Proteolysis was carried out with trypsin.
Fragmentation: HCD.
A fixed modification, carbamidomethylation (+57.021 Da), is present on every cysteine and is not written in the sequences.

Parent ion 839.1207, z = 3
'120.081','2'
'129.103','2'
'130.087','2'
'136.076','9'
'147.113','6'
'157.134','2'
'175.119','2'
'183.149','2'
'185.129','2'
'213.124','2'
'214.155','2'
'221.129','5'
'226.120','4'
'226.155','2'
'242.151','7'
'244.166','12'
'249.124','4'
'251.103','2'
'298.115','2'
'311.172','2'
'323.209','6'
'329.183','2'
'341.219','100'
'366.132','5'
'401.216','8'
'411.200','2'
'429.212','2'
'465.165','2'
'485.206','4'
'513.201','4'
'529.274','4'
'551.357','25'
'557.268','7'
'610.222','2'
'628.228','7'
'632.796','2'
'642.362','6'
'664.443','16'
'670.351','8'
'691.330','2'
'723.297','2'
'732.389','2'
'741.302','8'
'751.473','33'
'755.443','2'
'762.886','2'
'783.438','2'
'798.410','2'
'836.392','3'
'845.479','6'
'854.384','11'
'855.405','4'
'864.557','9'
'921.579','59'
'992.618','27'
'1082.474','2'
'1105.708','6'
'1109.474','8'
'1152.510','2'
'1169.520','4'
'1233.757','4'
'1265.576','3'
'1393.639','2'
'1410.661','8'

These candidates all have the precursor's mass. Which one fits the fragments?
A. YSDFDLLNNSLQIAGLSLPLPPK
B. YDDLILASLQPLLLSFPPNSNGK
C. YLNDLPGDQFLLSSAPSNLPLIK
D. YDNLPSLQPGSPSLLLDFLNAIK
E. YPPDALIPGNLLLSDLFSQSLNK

Choice A, YSDFDLLNNSLQIAGLSLPLPPK.

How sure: 99%
Peak labels:
ion	m/z
imm(F)	120.081
y1-18	129.103
y1-17	130.087
imm(Y)	136.076
y1	147.113
IA-28 internal	157.134
IA internal	185.129
LQ-28 internal	214.155
y2-18	226.155
LQ internal	242.151
y2	244.166
b2	251.103
SLQ-18 internal	311.172
y3-18	323.209
SLQ internal	329.183
y3	341.219
b3	366.132
LNNS internal	429.212
SDFD internal	465.165
a4	485.206
b4	513.201
y5	551.357
b5-18	610.222
b5	628.228
y6	664.443
b6-18	723.297
b6	741.302
y7	751.473
b7-18	836.392
b7	854.384
y8	864.557
y9	921.579
y10	992.618
b9	1082.474
y11	1105.708
b10	1169.520
y12	1233.757
b11-17	1265.576
b12-17	1393.639
b12	1410.661